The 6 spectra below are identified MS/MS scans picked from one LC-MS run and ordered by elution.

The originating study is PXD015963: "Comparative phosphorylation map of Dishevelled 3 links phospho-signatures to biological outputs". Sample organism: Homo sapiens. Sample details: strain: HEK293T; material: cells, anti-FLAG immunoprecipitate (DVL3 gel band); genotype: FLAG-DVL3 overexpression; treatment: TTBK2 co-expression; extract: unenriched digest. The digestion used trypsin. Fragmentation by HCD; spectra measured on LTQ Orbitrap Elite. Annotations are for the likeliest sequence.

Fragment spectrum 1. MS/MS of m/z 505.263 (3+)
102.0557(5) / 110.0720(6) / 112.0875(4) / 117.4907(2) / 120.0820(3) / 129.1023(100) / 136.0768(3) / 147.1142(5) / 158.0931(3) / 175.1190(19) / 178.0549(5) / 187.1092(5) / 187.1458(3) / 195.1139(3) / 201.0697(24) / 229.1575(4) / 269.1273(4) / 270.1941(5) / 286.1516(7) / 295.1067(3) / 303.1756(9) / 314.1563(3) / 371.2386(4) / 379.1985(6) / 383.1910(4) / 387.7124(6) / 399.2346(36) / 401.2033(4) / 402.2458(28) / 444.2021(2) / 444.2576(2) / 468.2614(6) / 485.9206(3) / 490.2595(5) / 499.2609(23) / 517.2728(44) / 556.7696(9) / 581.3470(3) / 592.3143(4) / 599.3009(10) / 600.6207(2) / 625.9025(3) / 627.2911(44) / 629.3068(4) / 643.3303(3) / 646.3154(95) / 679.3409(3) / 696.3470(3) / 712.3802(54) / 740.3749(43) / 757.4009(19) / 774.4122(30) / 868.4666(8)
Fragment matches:
* 102.0557 = imm. E
* 112.0875 = imm. R-NH3
* 158.0931 = y1-NH3
* 175.1190 = y1
* 270.1941 = b2
* 286.1516 = y2-NH3
* 303.1756 = y2
* 371.2386 = a3
* 379.1985 = y6-NH3++
* 387.7124 = y6++
* 399.2346 = b3
* 402.2458 = y3
* 490.2595 = b7-H2O++
* 499.2609 = b7++
* 517.2728 = y4
* 556.7696 = b8++
* 599.3009 = a4
* 627.2911 = b4
* 646.3154 = y5
* 679.3409 = y10++
* 712.3802 = a5
* 740.3749 = b5
* 774.4122 = y6
* 868.4666 = b6
What it could be:
1) RLEC[+125.0477]LKEDVQR: probable, 90%
Source protein: Cell division cycle 5-like protein (CDC5L, Q99459)
Position in protein: 766-776

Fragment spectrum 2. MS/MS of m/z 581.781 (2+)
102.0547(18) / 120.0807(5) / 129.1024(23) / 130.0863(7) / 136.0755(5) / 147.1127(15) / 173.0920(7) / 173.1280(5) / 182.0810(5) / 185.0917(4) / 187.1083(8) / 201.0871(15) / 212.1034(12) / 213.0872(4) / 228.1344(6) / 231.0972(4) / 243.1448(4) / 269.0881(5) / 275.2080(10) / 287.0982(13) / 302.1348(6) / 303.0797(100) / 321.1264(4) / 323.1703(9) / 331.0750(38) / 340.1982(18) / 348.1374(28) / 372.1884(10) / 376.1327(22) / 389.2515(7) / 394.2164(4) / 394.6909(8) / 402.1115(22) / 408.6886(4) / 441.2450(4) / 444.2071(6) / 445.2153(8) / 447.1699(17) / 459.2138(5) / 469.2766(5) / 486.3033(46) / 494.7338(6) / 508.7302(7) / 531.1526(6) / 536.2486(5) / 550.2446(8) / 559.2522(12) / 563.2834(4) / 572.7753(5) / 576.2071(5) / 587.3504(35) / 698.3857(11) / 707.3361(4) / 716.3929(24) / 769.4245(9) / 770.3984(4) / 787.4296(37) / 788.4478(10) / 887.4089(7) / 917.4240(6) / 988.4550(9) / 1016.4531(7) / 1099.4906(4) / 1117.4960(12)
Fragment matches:
* 102.0547 = imm. E
* 120.0807 = imm. F
* 129.1024 = y1-H2O
* 130.0863 = y1-NH3
* 147.1127 = y1
* 275.2080 = y2
* 302.1348 = int AET
* 340.1982 = int PNK
* 348.1374 = a2
* 376.1327 = b2
* 389.2515 = y3
* 394.2164 = y7++
* 441.2450 = int TPNK
* 447.1699 = b3
* 469.2766 = y4-NH3
* 486.3033 = y4
* 508.7302 = b8++
* 572.7753 = precursor-H2O++
* 576.2071 = b4
* 587.3504 = y5
* 698.3857 = y6-H2O
* 716.3929 = y6
* 769.4245 = y7-H2O
* 770.3984 = y7-NH3
* 787.4296 = y7
* 988.4550 = a8
* 1016.4531 = b8
What it could be:
1) C[+125.0477]FAETPNKK: probable, 90%
Source protein: 116 kDa U5 small nuclear ribonucleoprotein component (EFTUD2, Q15029)
Position in protein: 674-682

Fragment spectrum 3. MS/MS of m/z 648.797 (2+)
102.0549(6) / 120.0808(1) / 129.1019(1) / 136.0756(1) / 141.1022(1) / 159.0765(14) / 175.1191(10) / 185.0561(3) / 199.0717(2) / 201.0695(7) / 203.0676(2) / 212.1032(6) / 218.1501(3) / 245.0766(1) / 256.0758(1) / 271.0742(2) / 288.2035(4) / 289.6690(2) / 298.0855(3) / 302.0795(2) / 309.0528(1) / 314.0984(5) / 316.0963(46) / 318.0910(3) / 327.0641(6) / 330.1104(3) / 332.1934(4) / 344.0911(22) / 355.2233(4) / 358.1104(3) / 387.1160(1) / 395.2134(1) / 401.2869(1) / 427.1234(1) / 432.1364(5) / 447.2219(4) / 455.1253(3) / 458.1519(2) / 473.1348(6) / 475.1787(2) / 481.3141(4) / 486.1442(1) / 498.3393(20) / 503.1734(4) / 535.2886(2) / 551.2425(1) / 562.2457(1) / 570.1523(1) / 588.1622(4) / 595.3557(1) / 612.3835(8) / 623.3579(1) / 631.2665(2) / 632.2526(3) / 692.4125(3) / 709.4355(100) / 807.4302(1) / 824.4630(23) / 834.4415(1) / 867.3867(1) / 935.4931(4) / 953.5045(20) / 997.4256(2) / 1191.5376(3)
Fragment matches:
* 102.0549 = imm. E
* 175.1191 = y1
* 212.1032 = int PN
* 245.0766 = int ED
* 288.2035 = y2
* 316.0963 = a2
* 344.0911 = b2
* 355.2233 = y6++
* 401.2869 = y3
* 455.1253 = b3-H2O
* 473.1348 = b3
* 481.3141 = y4-NH3
* 498.3393 = y4
* 570.1523 = b4-H2O
* 588.1622 = b4
* 595.3557 = y5-NH3
* 612.3835 = y5
* 692.4125 = y6-NH3
* 709.4355 = y6
* 807.4302 = y7-NH3
* 824.4630 = y7
* 935.4931 = y8-H2O
* 953.5045 = y8
What it could be:
1) DC[+125.0477]EDPNPLIR: probable, 90%

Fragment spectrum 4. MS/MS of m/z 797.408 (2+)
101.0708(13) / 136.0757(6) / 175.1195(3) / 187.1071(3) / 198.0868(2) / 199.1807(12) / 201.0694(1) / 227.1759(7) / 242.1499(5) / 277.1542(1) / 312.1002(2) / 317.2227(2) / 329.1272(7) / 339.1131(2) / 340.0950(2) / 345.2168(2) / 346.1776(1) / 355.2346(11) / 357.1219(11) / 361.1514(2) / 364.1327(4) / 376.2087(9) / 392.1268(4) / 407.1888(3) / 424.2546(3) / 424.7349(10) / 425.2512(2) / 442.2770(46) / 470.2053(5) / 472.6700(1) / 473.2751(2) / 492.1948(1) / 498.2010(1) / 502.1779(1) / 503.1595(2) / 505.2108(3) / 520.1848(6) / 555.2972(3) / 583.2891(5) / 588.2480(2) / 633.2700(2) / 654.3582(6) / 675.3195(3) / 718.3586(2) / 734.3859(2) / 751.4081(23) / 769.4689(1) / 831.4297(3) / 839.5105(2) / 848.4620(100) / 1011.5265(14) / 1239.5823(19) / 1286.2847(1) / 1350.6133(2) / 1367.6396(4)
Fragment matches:
* 101.0708 = imm. Q
* 136.0757 = imm. Y
* 175.1195 = y1
* 199.1807 = a2
* 227.1759 = b2
* 242.1499 = int LQ
* 329.1272 = int QC[+125.0477]-CO
* 355.2346 = b3
* 357.1219 = int QC[+125.0477]
* 364.1327 = int C[+125.0477]Y-CO
* 376.2087 = y7++
* 392.1268 = int C[+125.0477]Y
* 424.7349 = y8++
* 425.2512 = y4-NH3
* 442.2770 = y4
* 470.2053 = int LQC[+125.0477]
* 520.1848 = int QC[+125.0477]Y
* 555.2972 = a4
* 583.2891 = b4
* 633.2700 = int LQC[+125.0477]Y
* 654.3582 = y6
* 675.3195 = y11-H2O++
* 734.3859 = y7-NH3
* 751.4081 = y7
* 831.4297 = y8-NH3
* 848.4620 = y8
* 1011.5265 = y9
* 1239.5823 = y10
* 1350.6133 = y11-NH3
* 1367.6396 = y11
What it could be:
1) LLQC[+125.0477]YPPPDPAVR: probable, 90%
Source protein: AP-2 complex subunit alpha-2 (AP2A2, O94973)
Position in protein: 264-276

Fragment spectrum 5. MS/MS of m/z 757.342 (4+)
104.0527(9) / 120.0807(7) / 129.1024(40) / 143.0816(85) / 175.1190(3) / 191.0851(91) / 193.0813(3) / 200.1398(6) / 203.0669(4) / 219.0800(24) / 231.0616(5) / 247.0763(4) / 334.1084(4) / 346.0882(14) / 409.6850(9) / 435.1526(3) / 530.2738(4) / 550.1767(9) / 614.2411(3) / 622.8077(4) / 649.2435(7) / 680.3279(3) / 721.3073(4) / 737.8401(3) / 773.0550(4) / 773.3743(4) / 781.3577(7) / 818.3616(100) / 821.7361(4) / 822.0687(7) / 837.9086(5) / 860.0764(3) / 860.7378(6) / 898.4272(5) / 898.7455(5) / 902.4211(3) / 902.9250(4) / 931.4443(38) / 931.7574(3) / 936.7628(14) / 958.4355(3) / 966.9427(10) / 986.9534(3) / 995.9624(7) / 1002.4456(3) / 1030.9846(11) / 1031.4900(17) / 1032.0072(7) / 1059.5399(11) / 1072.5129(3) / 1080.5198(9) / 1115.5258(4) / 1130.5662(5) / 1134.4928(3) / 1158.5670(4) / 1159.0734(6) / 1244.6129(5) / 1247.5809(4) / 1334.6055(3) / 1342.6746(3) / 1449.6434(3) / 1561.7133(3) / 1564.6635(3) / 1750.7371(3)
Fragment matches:
* 104.0527 = imm. M
* 120.0807 = imm. F
* 175.1190 = y1
* 191.0851 = a2
* 200.1398 = int AK
* 203.0669 = int SD
* 219.0800 = b2
* 231.0616 = int DD
* 247.0763 = int MD
* 334.1084 = b3
* 346.0882 = int DDD
* 409.6850 = y6++
* 435.1526 = int DDFG
* 530.2738 = y8++
* 622.8077 = y10++
* 680.3279 = y11++
* 721.3073 = y5
* 737.8401 = y12++
* 781.3577 = y13++
* 818.3616 = y6
* 821.7361 = y21+++
* 822.0687 = y21+++ M+1
* 860.0764 = y22+++
* 898.4272 = y23+++
* 902.4211 = y15++
* 902.9250 = y15++ M+1
* 931.4443 = y7
* 936.7628 = y24+++
* 958.4355 = y16-NH3++
* 966.9427 = y16++
* 1030.9846 = y17++
* 1031.4900 = y17++ M+1
* 1059.5399 = y8
* 1080.5198 = y18++
* 1130.5662 = y9
* 1158.5670 = y20++
* 1159.0734 = y20++ M+1
* 1244.6129 = y10
* 1561.7133 = y13
What it could be:
1) SMDDDFGVVKEEISDDNAKLPC[+125.0477]FNGR: probable, 90%
Source protein: Segment polarity protein dishevelled homolog DVL-3 (DVL3, Q92997)
Position in protein: 48-73

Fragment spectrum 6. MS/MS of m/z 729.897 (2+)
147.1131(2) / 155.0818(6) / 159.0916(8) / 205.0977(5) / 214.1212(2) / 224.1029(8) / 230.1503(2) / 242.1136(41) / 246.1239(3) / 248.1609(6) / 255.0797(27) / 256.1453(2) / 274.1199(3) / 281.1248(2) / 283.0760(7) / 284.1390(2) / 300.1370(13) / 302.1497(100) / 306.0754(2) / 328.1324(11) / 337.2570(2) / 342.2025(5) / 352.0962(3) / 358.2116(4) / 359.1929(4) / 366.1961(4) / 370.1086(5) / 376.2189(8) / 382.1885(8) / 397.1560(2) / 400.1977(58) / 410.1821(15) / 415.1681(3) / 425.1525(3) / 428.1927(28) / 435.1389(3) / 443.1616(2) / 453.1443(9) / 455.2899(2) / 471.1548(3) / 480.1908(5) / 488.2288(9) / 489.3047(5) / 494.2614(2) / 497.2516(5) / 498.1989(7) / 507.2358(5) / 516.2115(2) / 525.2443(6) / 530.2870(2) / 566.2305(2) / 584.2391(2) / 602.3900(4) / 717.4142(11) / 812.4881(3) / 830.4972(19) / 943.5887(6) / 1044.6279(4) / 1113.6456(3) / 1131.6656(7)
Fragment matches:
* 147.1131 = y1
* 230.1503 = y2-H2O
* 248.1609 = y2
* 300.1370 = a2
* 328.1324 = b2
* 342.2025 = int LLD
* 358.2116 = y3-H2O
* 359.1929 = y3-NH3
* 376.2189 = y3
* 397.1560 = b3-H2O
* 415.1681 = b3
* 455.2899 = int LLDL
* 489.3047 = y4
* 498.1989 = b4-H2O
* 516.2115 = b4
* 602.3900 = y5
* 717.4142 = y6
* 812.4881 = y7-H2O
* 830.4972 = y7
* 943.5887 = y8
* 1044.6279 = y9
* 1113.6456 = y10-H2O
* 1131.6656 = y10
What it could be:
1) C[+125.0477]VSTLLDLIQTK: probable, 90%